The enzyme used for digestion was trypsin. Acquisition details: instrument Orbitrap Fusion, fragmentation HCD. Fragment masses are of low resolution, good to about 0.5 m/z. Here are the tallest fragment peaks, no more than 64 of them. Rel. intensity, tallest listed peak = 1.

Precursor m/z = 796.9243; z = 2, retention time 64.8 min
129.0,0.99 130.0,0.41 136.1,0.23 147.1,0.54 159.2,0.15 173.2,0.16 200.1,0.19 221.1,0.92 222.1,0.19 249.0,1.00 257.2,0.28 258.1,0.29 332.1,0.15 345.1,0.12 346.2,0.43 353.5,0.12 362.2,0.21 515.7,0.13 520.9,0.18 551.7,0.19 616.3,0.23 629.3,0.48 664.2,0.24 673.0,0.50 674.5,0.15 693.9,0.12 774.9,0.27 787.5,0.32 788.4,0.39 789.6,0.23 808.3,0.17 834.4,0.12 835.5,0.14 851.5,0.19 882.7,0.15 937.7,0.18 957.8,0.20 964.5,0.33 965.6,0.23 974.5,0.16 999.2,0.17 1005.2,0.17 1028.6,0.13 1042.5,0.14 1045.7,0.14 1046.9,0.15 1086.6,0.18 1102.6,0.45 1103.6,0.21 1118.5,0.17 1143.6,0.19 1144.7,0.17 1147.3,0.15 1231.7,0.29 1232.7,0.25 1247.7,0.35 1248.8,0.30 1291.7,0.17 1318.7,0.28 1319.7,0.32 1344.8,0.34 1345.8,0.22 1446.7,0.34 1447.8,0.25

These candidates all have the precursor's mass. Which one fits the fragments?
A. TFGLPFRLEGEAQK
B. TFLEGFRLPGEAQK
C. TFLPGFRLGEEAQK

Best fit: B
Matched b and y ions: 10 for A, 18 for B and 13 for C.

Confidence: confident, 99%
Peaks accounted for: y1-H2O (129.0); y1 (147.1); a2 (221.1); b2 (249.0); y2-H2O (257.2); y2-NH3 (258.1); y3 (346.2); b3 (362.2); y11^2 (616.3); y6 (629.3); y12^2 (673.0); precursor-H2O^2 (787.5); b7-NH3 (834.4); b7 (851.5); b8 (964.5); b8+i (965.6); y9-NH3 (1028.6); y9 (1045.7); y10 (1102.6); y10+i (1103.6); b10 (1118.5); y11 (1231.7); y11+i (1232.7); b11 (1247.7); b11+i (1248.8); b12 (1318.7); y12 (1344.8); y12+i (1345.8); b13 (1446.7); b13+i (1447.8)